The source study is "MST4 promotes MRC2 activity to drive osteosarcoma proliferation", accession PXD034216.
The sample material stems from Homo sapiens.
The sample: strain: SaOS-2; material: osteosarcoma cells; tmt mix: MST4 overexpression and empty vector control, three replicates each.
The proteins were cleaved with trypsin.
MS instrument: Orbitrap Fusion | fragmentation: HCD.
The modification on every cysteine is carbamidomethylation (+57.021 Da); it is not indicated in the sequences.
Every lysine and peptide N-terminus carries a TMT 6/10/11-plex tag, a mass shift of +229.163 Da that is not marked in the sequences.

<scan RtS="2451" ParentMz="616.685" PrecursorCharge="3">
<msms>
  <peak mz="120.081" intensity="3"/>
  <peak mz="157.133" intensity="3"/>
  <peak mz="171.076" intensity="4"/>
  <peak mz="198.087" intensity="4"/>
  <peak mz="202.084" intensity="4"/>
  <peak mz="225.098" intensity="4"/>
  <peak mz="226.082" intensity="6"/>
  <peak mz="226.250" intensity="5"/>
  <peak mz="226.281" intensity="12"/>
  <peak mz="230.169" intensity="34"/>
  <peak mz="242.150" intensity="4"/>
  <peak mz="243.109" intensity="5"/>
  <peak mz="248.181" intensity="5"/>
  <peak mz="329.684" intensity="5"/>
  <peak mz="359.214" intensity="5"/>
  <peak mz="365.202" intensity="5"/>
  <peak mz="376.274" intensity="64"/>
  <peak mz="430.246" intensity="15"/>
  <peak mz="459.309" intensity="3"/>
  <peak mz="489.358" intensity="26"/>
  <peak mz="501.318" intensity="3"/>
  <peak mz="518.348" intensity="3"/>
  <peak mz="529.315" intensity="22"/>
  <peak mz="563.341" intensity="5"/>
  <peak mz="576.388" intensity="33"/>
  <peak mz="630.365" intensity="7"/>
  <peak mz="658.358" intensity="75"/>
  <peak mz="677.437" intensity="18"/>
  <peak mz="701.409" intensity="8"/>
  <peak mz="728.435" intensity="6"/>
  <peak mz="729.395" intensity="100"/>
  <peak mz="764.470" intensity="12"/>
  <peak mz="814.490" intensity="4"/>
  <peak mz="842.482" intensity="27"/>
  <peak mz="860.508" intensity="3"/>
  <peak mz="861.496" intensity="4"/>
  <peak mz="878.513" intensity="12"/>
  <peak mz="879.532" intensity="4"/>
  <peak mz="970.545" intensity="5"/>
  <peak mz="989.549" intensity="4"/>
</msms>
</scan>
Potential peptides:
* EAVEAIQNSTSIK, 99%
Modifications: only the fixed ones; Calculated monoisotopic mass: 1847.0406 Da; Share of listed intensity explained: 84%; Bonds covered: 12 of 12; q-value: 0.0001; Protein match: Cullin-4B (CUL4B, Q13620); Precursor neutral mass: 1847.033 Da; Stretches of unproven order: none
Matched peaks:
- 202.08: int NS
- 230.17: tag ion
- 242.15: int IQ
- 243.11: int QN
- 359.21: b1
- 376.27: y1
- 430.25: b2
- 489.36: y2
- 501.32: a3
- 529.32: b3
- 576.39: y3
- 630.37: a4
- 658.36: b4
- 677.44: y4
- 729.40: b5
- 764.47: y5
- 814.49: a6
- 842.48: b6
- 860.51: y6-H2O
- 878.51: y6
- 970.55: b7
- 989.55: y7-NH3